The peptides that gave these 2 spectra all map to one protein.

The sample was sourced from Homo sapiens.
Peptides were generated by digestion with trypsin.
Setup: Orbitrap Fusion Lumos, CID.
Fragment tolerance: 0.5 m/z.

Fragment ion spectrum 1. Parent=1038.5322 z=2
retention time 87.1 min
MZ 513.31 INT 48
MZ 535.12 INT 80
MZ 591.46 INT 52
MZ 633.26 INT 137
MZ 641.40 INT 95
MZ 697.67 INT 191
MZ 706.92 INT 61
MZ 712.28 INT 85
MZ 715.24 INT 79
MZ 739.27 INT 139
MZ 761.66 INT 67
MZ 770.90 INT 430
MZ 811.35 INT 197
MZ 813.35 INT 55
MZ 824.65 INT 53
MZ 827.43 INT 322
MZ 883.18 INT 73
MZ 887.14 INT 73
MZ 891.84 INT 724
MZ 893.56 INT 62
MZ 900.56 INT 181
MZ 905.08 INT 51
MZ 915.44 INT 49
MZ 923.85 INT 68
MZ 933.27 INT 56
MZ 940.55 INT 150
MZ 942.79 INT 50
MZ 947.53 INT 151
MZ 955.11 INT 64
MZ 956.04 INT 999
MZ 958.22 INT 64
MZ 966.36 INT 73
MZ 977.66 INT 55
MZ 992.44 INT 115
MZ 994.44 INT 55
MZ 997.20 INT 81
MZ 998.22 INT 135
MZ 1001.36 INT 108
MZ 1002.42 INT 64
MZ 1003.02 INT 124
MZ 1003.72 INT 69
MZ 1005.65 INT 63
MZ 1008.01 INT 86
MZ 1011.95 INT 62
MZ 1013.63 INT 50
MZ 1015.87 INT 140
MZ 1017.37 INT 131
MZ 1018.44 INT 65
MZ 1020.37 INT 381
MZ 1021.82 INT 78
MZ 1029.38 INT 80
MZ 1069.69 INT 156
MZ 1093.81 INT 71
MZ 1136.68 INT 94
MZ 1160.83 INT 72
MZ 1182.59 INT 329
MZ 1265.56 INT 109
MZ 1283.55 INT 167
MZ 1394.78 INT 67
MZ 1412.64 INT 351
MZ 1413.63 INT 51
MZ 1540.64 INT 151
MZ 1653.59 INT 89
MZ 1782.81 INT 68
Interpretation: (+304.21)-HAQAVEELTEQLEQF, probability 0.99
Peaks accounted for:
MZ 513.31 INT 48 b2
MZ 535.12 INT 80 ?
MZ 591.46 INT 52 ?
MZ 633.26 INT 137 ?
MZ 641.40 INT 95 b3
MZ 697.67 INT 191 ?
MZ 706.92 INT 61 ?
MZ 712.28 INT 85 b4
MZ 715.24 INT 79 ?
MZ 739.27 INT 139 ?
MZ 761.66 INT 67 ?
MZ 770.90 INT 430 b11^2
MZ 811.35 INT 197 b5
MZ 813.35 INT 55 ?
MZ 824.65 INT 53 ?
MZ 827.43 INT 322 b12^2
MZ 883.18 INT 73 ?
MZ 887.14 INT 73 ?
MZ 891.84 INT 724 b13^2
MZ 893.56 INT 62 ?
MZ 900.56 INT 181 ?
MZ 905.08 INT 51 ?
MZ 915.44 INT 49 ?
MZ 923.85 INT 68 ?
MZ 933.27 INT 56 ?
MZ 940.55 INT 150 b6
MZ 942.79 INT 50 ?
MZ 947.53 INT 151 ?
MZ 955.11 INT 64 ?
MZ 956.04 INT 999 b14^2
MZ 958.22 INT 64 ?
MZ 966.36 INT 73 ?
MZ 977.66 INT 55 ?
MZ 992.44 INT 115 ?
MZ 994.44 INT 55 ?
MZ 997.20 INT 81 ?
MZ 998.22 INT 135 ?
MZ 1001.36 INT 108 ?
MZ 1002.42 INT 64 ?
MZ 1003.02 INT 124 ?
MZ 1003.72 INT 69 ?
MZ 1005.65 INT 63 ?
MZ 1008.01 INT 86 ?
MZ 1011.95 INT 62 ?
MZ 1013.63 INT 50 ?
MZ 1015.87 INT 140 ?
MZ 1017.37 INT 131 ?
MZ 1018.44 INT 65 ?
MZ 1020.37 INT 381 ?
MZ 1021.82 INT 78 ?
MZ 1029.38 INT 80 prec-18^2
MZ 1069.69 INT 156 b7
MZ 1093.81 INT 71 ?
MZ 1136.68 INT 94 y9
MZ 1160.83 INT 72 ?
MZ 1182.59 INT 329 b8
MZ 1265.56 INT 109 y10
MZ 1283.55 INT 167 b9
MZ 1394.78 INT 67 b10-18
MZ 1412.64 INT 351 b10
MZ 1413.63 INT 51 b10 isotope
MZ 1540.64 INT 151 b11
MZ 1653.59 INT 89 b12
MZ 1782.81 INT 68 b13

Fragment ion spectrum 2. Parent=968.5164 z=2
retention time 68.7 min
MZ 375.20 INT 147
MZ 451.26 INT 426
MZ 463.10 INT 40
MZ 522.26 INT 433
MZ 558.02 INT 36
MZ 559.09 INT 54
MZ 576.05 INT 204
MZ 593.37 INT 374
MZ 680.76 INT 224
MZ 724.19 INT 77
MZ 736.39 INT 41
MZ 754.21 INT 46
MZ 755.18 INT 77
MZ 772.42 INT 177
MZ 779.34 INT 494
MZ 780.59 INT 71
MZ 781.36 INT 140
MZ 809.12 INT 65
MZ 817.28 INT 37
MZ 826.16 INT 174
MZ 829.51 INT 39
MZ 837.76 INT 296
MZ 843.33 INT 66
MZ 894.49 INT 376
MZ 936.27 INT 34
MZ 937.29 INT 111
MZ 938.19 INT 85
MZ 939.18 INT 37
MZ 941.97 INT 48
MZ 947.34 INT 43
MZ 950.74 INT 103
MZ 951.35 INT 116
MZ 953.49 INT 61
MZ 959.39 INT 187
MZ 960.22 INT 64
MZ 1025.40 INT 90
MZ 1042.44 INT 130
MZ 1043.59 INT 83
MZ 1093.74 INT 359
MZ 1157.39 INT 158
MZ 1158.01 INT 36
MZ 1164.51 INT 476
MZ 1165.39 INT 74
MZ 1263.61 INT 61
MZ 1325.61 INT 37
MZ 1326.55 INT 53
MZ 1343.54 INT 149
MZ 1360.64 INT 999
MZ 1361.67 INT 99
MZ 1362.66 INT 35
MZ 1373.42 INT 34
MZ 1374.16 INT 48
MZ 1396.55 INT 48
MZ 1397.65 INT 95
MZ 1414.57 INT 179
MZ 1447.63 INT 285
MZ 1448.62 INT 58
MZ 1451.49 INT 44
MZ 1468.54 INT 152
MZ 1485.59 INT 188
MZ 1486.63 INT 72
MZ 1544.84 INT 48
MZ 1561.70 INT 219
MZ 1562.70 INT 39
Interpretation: NFINSPVAQADWAAK(+304.21), probability 0.99
Peaks accounted for:
MZ 375.20 INT 147 b3
MZ 451.26 INT 426 y1
MZ 463.10 INT 40 ?
MZ 522.26 INT 433 y2
MZ 558.02 INT 36 ?
MZ 559.09 INT 54 b5-17
MZ 576.05 INT 204 b5
MZ 593.37 INT 374 y3
MZ 680.76 INT 224 y10^2
MZ 724.19 INT 77 ?
MZ 736.39 INT 41 ?
MZ 754.21 INT 46 b7-18
MZ 755.18 INT 77 b7-17
MZ 772.42 INT 177 b7 or y12-18^2
MZ 779.34 INT 494 y4
MZ 780.59 INT 71 ?
MZ 781.36 INT 140 y12^2
MZ 809.12 INT 65 ?
MZ 817.28 INT 37 ?
MZ 826.16 INT 174 ?
MZ 829.51 INT 39 ?
MZ 837.76 INT 296 y13^2
MZ 843.33 INT 66 b8
MZ 894.49 INT 376 y5
MZ 936.27 INT 34 ?
MZ 937.29 INT 111 ?
MZ 938.19 INT 85 ?
MZ 939.18 INT 37 ?
MZ 941.97 INT 48 ?
MZ 947.34 INT 43 y6-18
MZ 950.74 INT 103 ?
MZ 951.35 INT 116 ?
MZ 953.49 INT 61 b9-18
MZ 959.39 INT 187 prec-18^2
MZ 960.22 INT 64 ?
MZ 1025.40 INT 90 b10-17
MZ 1042.44 INT 130 b10
MZ 1043.59 INT 83 b10 isotope
MZ 1093.74 INT 359 y7
MZ 1157.39 INT 158 b11
MZ 1158.01 INT 36 ?
MZ 1164.51 INT 476 y8
MZ 1165.39 INT 74 y8 isotope
MZ 1263.61 INT 61 y9
MZ 1325.61 INT 37 b12-18
MZ 1326.55 INT 53 b12-17
MZ 1343.54 INT 149 b12
MZ 1360.64 INT 999 y10
MZ 1361.67 INT 99 y10 isotope
MZ 1362.66 INT 35 ?
MZ 1373.42 INT 34 ?
MZ 1374.16 INT 48 ?
MZ 1396.55 INT 48 b13-18
MZ 1397.65 INT 95 b13-17
MZ 1414.57 INT 179 b13
MZ 1447.63 INT 285 y11
MZ 1448.62 INT 58 y11 isotope
MZ 1451.49 INT 44 ?
MZ 1468.54 INT 152 b14-17
MZ 1485.59 INT 188 b14
MZ 1486.63 INT 72 b14 isotope
MZ 1544.84 INT 48 y12-17
MZ 1561.70 INT 219 y12
MZ 1562.70 INT 39 y12 isotope

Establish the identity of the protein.
Myosin-11 (MYH11, P35749).